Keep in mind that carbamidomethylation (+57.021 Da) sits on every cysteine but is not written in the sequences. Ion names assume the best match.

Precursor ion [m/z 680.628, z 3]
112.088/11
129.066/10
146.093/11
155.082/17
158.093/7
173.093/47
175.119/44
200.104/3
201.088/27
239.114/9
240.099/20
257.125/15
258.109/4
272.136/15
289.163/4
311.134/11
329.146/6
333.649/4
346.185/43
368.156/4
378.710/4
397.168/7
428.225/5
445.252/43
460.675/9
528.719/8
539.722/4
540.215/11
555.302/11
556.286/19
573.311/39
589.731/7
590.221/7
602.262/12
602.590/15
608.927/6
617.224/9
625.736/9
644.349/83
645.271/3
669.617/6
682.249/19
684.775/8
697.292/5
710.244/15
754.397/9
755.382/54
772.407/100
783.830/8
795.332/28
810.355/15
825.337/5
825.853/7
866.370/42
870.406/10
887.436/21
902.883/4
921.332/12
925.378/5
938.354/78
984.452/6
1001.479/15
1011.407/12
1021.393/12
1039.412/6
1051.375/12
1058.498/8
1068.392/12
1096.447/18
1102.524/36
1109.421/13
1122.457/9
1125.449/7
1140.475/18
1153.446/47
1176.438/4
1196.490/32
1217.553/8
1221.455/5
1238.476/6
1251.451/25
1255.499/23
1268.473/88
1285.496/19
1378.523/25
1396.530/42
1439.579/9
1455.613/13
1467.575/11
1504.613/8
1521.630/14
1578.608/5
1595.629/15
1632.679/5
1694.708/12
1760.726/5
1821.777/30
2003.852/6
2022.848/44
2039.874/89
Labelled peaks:
112.088,R-NH3 immonium
158.093,y1-NH3+
173.093,a2+
175.119,y1+
200.104,int(QA)
201.088,b2+
240.099,int(EQ-H2O)
257.125,int(QQ)
258.109,int(EQ)
272.136,y2-NH3+
289.163,y2+
311.134,b3-H2O+
329.146,b3+
346.185,y3+
428.225,y4-NH3+
445.252,y4+
556.286,y5-NH3+
573.311,y5+
644.349,y6+
755.382,y7-NH3+
772.407,y7+
783.830,y14-NH3++
870.406,y8-NH3+
887.436,y8+
921.332,b8-NH3+
938.354,b8+
984.452,y9-NH3+
1001.479,y9+
1011.407,a9+
1021.393,b9-H2O+
1039.412,b9+
1102.524,y10+
1125.449,a10+
1153.446,b10+
1238.476,y11-NH3+
1251.451,b11-NH3+
1255.499,y11+
1268.473,b11+
1378.523,b12-H2O+
1396.530,b12+
1439.579,a13+
1455.613,y13+
1467.575,b13+
1578.608,b14-NH3+
1595.629,b14+
1694.708,b15+
1821.777,y16-H2O+
2039.874,prec+
First choice: AEQQQSIDTNDQAQVGNR + a calcium ion in place of two protons (+37.947 Da) (site open)
Reliability: 90%
Taxon: Exaiptasia diaphana | Observed mass: 2038.862 Da

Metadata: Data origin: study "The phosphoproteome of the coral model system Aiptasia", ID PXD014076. The sample comes from Exaiptasia diaphana. Urea lysis, FASP trypsin/Lys-C digestion, high pH reversed-phase fractionation, TiO2 phosphopeptide enrichment, nanoLC on C18 with Q Exactive HF (DDA) or Orbitrap Fusion Lumos (DIA). For digestion, trypsin was used. Fragment m/z values are singly charged equivalents where a charge could be assigned, and as recorded otherwise.